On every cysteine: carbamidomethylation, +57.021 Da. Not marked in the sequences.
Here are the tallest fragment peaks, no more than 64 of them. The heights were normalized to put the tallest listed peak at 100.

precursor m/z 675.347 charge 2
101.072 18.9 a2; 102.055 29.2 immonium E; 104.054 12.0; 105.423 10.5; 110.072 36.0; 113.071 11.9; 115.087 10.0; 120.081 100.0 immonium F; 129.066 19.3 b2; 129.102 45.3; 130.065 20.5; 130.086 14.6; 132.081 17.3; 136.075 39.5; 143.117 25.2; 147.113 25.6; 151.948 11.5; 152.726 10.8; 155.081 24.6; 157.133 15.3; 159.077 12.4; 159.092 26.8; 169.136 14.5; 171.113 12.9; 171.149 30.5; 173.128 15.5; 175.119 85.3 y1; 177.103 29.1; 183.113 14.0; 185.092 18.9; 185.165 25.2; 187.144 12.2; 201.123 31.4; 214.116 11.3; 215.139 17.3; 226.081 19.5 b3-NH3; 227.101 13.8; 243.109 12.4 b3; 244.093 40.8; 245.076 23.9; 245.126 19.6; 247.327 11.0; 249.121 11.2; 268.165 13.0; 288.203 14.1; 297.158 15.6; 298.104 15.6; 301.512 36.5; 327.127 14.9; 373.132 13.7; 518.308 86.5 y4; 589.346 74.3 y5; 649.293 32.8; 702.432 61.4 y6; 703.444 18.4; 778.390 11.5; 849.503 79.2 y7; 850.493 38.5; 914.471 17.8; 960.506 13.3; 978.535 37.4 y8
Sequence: GANEEFLAPFVR (0.99)
PTMs: none; Chemical formula: C62H92N16O18; Cleavages seen: 8 of 11; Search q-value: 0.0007; Protein match: Aldo/keto reductase (OGH68_10775, A0ABY6I4U2); Observed mass: 1348.679 Da

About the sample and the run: The sample is from Streptomyces peucetius subsp. caesius. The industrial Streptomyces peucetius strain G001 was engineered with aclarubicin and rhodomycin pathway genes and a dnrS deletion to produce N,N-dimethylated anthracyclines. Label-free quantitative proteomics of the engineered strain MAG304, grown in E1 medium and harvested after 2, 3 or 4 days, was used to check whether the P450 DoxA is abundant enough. Peptides were produced with trypsin as the protease. How were the spectra acquired? On Q Exactive HF, using HCD.